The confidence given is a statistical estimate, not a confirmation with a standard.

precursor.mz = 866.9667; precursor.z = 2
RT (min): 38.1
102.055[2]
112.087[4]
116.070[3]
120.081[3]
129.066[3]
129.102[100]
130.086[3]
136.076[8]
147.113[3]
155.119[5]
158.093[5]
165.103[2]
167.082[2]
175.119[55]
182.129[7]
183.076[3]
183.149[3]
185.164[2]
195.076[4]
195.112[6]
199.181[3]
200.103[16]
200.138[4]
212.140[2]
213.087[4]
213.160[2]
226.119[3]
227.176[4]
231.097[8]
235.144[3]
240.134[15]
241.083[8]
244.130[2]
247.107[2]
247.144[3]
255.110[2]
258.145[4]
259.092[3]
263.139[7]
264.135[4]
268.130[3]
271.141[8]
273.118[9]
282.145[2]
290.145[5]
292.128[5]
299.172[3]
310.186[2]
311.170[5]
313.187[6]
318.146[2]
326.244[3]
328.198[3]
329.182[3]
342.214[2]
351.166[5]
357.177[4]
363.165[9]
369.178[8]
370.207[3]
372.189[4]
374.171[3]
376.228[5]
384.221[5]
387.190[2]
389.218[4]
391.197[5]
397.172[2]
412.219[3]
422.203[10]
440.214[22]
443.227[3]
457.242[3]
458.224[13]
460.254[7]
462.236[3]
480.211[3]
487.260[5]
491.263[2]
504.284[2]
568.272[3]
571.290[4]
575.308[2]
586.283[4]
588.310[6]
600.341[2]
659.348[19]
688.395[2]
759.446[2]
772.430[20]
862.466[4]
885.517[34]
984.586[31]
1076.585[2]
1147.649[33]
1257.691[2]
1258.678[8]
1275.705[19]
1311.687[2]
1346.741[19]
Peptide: EEKAQYVLLAQAVDR (prob. 99%)
Mods: none | Molecular formula: C76H125N21O25 | Error: +1.9 ppm | Intensity explained: 68% | Bonds covered: 13 of 14 | Measured neutral mass: 1731.919 Da | Residues the ladder does not order: none
Peak identities:
- a1, 102.055
- Imm-R-NH3, 112.087
- Imm-Y, 136.076
- y1-NH3, 158.093
- y1, 175.119
- internal VL-CO, 185.164
- internal LL-CO, 199.181
- internal AQ, 200.103
- internal KA, 200.138
- internal VL, 213.160
- internal LL, 227.176
- a2, 231.097
- internal YV-CO, 235.144
- internal EK-H2O, 240.134
- b2-H2O, 241.083
- internal EK, 258.145
- b2, 259.092
- internal YV, 263.139
- internal QY-CO, 264.135
- internal AQA, 271.141
- y2-NH3, 273.118
- y2, 290.145
- internal QY, 292.128
- internal QAV, 299.172
- internal EKA-H2O, 311.170
- internal LAQ, 313.187
- internal VLL, 326.244
- internal KAQ, 328.198
- internal EKA, 329.182
- internal AQY, 363.165
- b3-H2O, 369.178
- internal AQAV, 370.207
- y3-NH3, 372.189
- internal LAQA, 384.221
- b3, 387.190
- y3, 389.218
- internal QYV, 391.197
- b4-H2O, 440.214
- y4-NH3, 443.227
- internal EKAQ, 457.242
- b4, 458.224
- y4, 460.254
- internal AQYV, 462.236
- internal KAQY, 491.263
- internal QYVL, 504.284
- b5-H2O, 568.272
- y5-NH3, 571.290
- b5, 586.283
- y5, 588.310
- y6, 659.348
- y7, 772.430
- y8, 885.517
- y9, 984.586
- y10, 1147.649
- y11-H2O, 1257.691
- y11-NH3, 1258.678
- y11, 1275.705
- y12, 1346.741

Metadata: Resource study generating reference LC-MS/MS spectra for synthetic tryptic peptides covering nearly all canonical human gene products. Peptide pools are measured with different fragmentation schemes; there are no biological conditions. Sample details: run type: standard. Fragmentation technique: HCD. The sample consists of synthetic peptides.